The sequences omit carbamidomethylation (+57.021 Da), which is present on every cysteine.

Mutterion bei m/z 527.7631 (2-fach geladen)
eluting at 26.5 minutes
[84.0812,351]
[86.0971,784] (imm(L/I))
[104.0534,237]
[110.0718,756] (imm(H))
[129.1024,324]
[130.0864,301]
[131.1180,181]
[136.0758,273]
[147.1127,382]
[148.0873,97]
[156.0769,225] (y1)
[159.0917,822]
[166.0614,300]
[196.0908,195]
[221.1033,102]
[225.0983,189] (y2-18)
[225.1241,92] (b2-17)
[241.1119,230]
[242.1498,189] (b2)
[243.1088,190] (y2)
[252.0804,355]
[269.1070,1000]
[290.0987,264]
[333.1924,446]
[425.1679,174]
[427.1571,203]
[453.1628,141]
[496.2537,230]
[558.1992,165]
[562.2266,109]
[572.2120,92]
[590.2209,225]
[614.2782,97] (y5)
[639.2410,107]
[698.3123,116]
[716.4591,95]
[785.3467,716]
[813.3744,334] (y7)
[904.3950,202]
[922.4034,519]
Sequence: IQAQEELSH (prob. 70%)

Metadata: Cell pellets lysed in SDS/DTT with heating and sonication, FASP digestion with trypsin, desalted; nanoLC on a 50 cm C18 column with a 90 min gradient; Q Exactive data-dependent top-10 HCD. Experimental condition: organism: Treponema phagedenis; material: cell pellet. Enzyme used for proteolysis: trypsin. Which instrument? Q Exactive.